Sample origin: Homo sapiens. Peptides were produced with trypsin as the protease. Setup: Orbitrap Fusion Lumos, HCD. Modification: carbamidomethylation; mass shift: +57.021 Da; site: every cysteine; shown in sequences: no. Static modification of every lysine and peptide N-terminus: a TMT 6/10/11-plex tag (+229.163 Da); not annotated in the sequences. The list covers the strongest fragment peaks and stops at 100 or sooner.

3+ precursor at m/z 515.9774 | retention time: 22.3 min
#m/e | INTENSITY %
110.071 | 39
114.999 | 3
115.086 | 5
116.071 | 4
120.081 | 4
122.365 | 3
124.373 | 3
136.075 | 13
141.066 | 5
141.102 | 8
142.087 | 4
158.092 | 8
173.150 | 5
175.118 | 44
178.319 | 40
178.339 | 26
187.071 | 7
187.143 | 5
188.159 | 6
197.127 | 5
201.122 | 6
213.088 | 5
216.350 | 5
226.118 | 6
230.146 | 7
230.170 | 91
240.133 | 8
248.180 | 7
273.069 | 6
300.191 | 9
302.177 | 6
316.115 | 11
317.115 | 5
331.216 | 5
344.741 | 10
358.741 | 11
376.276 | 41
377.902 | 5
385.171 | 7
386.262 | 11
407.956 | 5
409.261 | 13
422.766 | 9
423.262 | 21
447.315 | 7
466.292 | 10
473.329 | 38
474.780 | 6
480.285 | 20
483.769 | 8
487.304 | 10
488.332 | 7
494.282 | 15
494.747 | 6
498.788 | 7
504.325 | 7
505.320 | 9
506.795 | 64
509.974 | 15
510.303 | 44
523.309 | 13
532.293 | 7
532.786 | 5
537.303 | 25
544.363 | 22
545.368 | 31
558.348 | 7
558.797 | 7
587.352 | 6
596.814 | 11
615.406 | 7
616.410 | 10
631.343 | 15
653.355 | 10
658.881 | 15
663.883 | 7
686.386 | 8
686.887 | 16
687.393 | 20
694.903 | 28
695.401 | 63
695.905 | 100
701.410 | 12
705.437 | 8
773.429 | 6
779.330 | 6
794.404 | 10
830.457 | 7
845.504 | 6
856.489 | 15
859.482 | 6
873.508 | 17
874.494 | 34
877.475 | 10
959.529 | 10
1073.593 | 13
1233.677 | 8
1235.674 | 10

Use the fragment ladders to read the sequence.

The precursor sits at m/z 515.9774 with charge 3+, so the neutral mass is 1544.910 Da.

In the y series, reading runs from the C-terminus and begins at water plus a proton (19.018):
y1 376.276: +357.258 = K(+229.16)
y2 473.329: +97.053 = P
y4 701.410: +228.081 = tentatively M + P, or N + N, order unknown
y5 830.457: +129.047 = E
From the last y ion to the whole peptide (MH+): 715.46 = tentatively E + K(+229.16), after taking off the terminal +229.16, order unknown

Take a proton (1.007) as the start and read the b series from the N-terminus:
b? 845.504: +844.497 = a stretch that the mass alone does not identify
b? 1073.593: +228.089 = tentatively M + P, or N + N, order unknown
Gap from the last b ion to MH+ - H2O: 454.31 = tentatively K(+229.16) + P, order unknown

So far the sequence reads [gap 715.46]E[gap 228.089]PK, with masses in place of the unread parts.

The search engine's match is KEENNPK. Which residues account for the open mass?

- (+229.16)-K(+229.16)E: calculated 715.463, observed 715.46
- NN: calculated 228.086, observed 228.089
The whole peptide comes to 1544.913 Da, against 1544.910 measured.

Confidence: 0.90
Peak assignments: 230.170 -> whole tag, 358.741 -> b2 2+, 376.276 -> y1, 423.262 -> b3 2+, 473.329 -> y2, 480.285 -> b4 2+, 509.974 -> precursor-H2O 3+, 510.303 -> precursor-NH3 3+, 537.303 -> b5 2+, 701.410 -> y4, 830.457 -> y5, 845.504 -> b3, 1073.593 -> b5